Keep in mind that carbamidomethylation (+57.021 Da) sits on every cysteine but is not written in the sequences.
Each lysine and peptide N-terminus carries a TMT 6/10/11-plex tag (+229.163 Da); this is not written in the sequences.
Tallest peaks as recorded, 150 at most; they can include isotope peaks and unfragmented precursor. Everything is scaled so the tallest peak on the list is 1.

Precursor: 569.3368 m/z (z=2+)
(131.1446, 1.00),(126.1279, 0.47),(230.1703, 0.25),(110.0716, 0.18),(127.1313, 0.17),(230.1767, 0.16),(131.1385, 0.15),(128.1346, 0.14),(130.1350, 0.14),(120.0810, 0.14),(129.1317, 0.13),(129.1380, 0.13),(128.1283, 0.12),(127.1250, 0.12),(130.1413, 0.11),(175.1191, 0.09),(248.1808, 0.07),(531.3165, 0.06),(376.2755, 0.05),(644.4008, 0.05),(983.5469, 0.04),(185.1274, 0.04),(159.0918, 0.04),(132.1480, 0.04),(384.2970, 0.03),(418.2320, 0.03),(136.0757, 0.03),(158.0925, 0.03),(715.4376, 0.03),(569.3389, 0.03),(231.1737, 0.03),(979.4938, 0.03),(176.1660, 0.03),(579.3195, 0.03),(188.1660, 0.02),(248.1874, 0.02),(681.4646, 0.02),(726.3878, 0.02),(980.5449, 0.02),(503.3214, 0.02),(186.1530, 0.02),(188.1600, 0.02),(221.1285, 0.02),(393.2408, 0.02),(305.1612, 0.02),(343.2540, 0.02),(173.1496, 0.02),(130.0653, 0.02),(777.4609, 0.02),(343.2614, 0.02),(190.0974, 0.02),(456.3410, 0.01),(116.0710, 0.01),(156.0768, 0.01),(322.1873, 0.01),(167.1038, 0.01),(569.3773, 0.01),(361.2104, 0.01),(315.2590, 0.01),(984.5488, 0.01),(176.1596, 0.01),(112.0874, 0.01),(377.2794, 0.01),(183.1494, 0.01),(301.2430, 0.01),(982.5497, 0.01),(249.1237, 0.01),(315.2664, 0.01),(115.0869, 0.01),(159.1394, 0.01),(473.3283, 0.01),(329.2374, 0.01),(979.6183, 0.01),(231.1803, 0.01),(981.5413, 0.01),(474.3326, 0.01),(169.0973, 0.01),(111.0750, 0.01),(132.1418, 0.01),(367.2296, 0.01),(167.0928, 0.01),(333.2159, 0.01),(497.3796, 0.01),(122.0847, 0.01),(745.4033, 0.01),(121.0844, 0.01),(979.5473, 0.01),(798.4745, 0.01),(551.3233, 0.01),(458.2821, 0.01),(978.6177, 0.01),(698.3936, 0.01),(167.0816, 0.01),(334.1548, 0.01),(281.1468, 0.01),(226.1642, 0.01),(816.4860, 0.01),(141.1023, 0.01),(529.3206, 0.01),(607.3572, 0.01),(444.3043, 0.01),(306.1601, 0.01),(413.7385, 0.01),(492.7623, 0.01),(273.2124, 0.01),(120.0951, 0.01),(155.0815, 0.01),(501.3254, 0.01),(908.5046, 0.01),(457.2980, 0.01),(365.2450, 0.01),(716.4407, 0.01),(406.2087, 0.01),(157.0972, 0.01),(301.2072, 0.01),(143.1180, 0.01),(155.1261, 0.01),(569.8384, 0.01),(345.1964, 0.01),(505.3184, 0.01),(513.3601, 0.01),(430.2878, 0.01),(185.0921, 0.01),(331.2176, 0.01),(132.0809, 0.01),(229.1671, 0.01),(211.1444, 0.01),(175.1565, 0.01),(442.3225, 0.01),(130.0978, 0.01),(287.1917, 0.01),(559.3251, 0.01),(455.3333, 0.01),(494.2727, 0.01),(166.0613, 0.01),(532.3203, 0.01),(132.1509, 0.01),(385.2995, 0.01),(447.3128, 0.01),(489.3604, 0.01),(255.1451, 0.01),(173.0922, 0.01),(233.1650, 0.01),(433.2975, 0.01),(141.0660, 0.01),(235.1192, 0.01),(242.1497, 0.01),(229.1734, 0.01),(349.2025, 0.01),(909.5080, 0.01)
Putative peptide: MGIIATFR, 0.99
Modifications: only the fixed ones
Monoisotopic mass: 1136.6579 Da
Matched intensity: 68%
Source protein: Rapamycin-insensitive companion of mTOR (RICTOR, Q6R327)
Residues: 286-293
Neutral mass: 1136.659 Da
Peaks accounted for:
ion	m/z
immonium R-NH3	112.09
immonium F	120.08
immonium F isotope	121.08
reporter	126.13
reporter	127.13
reporter	127.13
reporter	128.13
reporter	128.13
reporter	129.13
reporter	129.14
reporter	130.14
reporter	130.14
reporter	131.14
reporter	131.14
reporter isotope	132.14
reporter isotope	132.15
y1-NH3	158.09
y1	175.12
cleaved tag	230.17
cleaved tag isotope	231.17
y2-NH3	305.16
y2	322.19
a1	333.22
b1	361.21
y3-NH3	406.21
b2	418.23
y4	494.27
a3	503.32
b3	531.32
b3 isotope	532.32
parent^2+	569.34
parent^2+ isotope	569.84
y5	607.36
b4	644.40
b5	715.44
b5 isotope	716.44
y7	777.46
b6-H2O	798.47
b6	816.49

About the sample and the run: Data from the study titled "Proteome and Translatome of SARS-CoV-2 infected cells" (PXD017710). The sample under study is from Homo sapiens. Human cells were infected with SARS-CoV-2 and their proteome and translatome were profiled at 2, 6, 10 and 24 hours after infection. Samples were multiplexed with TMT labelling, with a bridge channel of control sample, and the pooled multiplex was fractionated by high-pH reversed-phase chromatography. Experimental condition: run type: fraction series; material: cells; fraction: 8. The protein sample was treated with trypsin for digestion. Note that the data were acquired on Q Exactive HF with HCD fragmentation.